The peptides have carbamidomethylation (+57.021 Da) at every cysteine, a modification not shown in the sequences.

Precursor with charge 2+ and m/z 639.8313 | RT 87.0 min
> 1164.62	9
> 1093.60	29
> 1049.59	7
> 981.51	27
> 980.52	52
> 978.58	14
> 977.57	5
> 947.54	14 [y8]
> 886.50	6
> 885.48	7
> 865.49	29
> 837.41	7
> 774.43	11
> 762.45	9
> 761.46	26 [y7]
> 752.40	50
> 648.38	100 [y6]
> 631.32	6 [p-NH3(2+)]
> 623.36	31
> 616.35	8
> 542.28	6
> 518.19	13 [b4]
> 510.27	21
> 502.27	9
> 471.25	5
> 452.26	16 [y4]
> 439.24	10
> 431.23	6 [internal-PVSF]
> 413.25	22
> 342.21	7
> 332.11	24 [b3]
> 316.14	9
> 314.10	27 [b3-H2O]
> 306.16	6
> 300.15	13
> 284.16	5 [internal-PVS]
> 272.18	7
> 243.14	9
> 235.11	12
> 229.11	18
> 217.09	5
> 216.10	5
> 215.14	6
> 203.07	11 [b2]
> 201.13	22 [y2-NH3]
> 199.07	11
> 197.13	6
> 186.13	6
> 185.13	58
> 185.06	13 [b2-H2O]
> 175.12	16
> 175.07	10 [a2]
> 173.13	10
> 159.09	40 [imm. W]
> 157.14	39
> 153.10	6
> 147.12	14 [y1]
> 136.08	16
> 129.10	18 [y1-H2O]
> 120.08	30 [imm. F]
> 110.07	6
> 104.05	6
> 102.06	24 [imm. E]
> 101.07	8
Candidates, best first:
  DSEWIPVSFAK (confidence 99%)
Chemical formula: C60H87N13O18 | Bonds covered: 6 of 10 | Species: Homo sapiens | Cleavage: one end was not made by the enzyme | Order not shown by the fragments: D1-S2, P6-V7, S8-A10

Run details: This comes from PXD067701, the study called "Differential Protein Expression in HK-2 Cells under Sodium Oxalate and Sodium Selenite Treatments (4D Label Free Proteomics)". Species of origin: Homo sapiens. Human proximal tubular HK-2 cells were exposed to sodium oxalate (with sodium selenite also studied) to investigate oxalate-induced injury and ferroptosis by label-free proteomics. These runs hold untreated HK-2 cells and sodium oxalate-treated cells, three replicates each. Recorded for this sample: strain: HK-2; material: cells; treatment: sodium oxalate. The protease used was trypsin. Fragmentation was carried out by HCD, with Q Exactive as the instrument.